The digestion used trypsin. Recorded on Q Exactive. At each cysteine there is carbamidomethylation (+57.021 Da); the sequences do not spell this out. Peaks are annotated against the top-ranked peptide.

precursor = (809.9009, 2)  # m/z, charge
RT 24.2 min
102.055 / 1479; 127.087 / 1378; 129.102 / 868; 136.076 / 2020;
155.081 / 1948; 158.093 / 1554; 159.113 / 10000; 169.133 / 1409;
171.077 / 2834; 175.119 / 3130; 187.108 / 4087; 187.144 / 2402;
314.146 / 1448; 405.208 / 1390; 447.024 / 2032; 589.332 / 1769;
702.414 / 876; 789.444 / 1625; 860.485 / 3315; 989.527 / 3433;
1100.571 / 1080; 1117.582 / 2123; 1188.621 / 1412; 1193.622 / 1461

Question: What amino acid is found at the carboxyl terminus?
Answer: Arginine, symbol R.

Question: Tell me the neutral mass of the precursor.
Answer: Using (m/z − 1.00728) × 2, the mass is 1617.787 Da.

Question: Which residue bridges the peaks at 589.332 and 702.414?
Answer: The difference is 113.082, which corresponds to leucine or isoleucine (L/I), residue mass 113.084.

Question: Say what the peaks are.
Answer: y1 = 175.119 | y3 = 405.208 | y5 = 589.332 | y6 = 702.414 | y7 = 789.444 | y8 = 860.485 | y9 = 989.527 | y10 = 1117.582 | y11 = 1188.621 | b2 = 187.108 | y1-NH3 = 158.093 | y10-NH3 = 1100.571 | a2 = 159.113 | immonium E = 102.055

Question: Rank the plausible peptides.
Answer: SVEDAQEASLALTQ(+0.98)R (98%)

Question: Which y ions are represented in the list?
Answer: y1, y3, y5, y6, y7, y8, y9, y10 and y11.

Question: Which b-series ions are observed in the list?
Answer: b2.

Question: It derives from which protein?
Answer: Collagen alpha-3(VI) chain (COL6A3, A0A5F5PTP6), residues 1861 to 1875.

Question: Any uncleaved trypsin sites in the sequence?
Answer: There are none.